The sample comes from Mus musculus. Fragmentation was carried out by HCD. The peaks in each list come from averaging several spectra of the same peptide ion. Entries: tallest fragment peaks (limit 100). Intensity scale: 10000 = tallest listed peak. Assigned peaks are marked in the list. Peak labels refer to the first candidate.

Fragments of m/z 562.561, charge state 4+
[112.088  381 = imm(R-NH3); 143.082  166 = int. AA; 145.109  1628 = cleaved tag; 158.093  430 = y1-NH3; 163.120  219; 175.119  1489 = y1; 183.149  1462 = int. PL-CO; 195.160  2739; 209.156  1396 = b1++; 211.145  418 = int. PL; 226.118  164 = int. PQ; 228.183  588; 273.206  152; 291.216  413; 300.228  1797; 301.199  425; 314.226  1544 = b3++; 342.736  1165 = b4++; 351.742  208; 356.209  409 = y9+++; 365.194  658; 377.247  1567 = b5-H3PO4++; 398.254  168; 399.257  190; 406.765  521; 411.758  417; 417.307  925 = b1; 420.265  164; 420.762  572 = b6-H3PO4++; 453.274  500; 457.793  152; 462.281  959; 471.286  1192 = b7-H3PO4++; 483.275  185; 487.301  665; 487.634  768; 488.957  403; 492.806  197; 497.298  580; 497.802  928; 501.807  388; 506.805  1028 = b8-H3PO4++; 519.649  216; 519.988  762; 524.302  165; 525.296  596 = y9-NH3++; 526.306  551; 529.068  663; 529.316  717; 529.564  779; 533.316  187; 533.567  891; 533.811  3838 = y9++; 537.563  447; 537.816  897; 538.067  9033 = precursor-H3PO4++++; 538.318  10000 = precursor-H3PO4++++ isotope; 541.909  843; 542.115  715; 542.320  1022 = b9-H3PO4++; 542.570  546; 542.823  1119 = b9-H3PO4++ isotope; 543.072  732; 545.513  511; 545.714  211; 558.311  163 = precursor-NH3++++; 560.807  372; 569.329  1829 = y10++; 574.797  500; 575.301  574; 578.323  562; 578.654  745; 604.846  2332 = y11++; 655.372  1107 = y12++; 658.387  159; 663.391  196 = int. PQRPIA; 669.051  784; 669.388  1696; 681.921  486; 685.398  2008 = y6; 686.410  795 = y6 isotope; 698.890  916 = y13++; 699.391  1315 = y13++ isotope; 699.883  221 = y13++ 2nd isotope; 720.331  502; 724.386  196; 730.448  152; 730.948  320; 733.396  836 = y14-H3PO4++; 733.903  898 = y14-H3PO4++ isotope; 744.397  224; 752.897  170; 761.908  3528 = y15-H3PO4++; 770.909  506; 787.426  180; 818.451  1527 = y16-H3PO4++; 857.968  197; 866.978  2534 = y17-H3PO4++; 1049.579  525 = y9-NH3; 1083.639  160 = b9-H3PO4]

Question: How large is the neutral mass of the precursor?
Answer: 2246.215 Da, where the mass equals 4 times (m/z − 1.00728).

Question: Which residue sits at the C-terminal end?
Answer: R = arginine.

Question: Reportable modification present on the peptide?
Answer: Affirmative: an iTRAQ 4-plex tag on the N-terminus, an iTRAQ 4-plex tag on K1 and phosphorylation on S5.

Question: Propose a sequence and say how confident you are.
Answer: [iTRAQ4plex]-K[iTRAQ4plex]PLGS[Phospho]STAAPQRPIATQR
Confidence in the match: fairly high
Alternative assignments: none close

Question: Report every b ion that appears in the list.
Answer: b1, b3 and b4.

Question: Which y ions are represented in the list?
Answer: y1, y6, y9, y10, y11, y12 and y13.

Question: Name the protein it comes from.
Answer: Microtubule-associated protein RP/EB family member 1 (Mapre1, Q61166), residues 151 to 168.

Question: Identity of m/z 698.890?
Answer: The identity of the m/z 698.890 peak is y13++: the last 13 residues (STAAPQRPIATQR), charge 2+.